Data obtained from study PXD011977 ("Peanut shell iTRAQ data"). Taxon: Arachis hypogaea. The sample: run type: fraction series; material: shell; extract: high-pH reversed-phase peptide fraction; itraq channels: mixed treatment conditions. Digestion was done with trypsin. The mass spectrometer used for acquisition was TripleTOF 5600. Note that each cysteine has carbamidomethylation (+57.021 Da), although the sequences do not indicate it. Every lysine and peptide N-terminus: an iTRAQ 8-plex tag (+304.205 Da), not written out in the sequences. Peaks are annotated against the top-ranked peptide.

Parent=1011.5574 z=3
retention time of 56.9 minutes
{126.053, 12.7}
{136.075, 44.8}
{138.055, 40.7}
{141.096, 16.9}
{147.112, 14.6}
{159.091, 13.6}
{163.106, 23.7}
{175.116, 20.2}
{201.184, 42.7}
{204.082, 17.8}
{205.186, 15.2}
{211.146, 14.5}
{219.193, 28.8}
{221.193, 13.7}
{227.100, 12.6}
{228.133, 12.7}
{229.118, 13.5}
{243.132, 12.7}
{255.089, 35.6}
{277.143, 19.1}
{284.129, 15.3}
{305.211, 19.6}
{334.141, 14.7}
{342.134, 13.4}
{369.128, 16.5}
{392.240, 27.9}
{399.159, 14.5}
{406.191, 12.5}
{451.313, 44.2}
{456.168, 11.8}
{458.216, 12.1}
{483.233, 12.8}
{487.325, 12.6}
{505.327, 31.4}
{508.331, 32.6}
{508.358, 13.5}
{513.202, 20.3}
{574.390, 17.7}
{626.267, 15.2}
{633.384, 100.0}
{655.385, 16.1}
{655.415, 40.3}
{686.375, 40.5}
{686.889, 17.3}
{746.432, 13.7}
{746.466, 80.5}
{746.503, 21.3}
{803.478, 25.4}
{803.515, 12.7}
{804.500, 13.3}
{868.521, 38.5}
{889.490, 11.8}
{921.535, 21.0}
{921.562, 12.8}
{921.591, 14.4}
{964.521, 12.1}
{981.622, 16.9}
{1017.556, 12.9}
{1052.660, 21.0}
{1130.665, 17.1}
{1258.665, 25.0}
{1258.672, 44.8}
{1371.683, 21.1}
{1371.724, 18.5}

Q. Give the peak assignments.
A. 451.313 y1 +K, 508.331 y2 +G, 655.415 y3 +F, 868.521 y5 +NV, 981.622 y6 +L, 1052.660 y7 +A, 392.240 b1 +S, 505.327 b2 +I, 633.384 b3 +Q, 746.466 b4 +I, 803.478 b5 +G, 1258.665 b9, 1371.724 b10 +L, 487.325 b2-H2O, 456.168 int. PEDN, 136.075 imm. Y, 305.211 cleaved tag

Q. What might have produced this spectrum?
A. SIQIGPEDNLYIEGFALNVFGK
Match confidence: 99%

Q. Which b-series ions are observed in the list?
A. b1, b2, b3, b4, b5, b9 and b10.